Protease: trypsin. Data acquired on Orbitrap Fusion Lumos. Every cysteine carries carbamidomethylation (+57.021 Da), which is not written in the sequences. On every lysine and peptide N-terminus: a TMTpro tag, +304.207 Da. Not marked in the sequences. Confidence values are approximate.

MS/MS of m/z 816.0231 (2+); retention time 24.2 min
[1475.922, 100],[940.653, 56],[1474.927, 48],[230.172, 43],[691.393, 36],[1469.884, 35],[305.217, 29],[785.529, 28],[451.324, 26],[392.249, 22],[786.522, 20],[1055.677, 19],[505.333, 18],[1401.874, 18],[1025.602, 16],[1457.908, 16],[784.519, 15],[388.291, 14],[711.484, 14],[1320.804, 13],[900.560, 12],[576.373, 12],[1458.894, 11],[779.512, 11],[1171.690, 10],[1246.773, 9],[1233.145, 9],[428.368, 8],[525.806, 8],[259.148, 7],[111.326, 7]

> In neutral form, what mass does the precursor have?
Neutral mass = 2 × (m/z − 1.00728) = 1630.032 Da.

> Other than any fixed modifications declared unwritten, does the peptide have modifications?
Negative.

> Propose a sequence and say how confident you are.
- SLADGKK (98%)

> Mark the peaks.
y(1) at 451.324; y(3) at 940.653; y(4) at 1055.677; b(1) at 392.249; b(2) at 505.333; b(3) at 576.373; b(4) at 691.393; cleaved tag at 305.217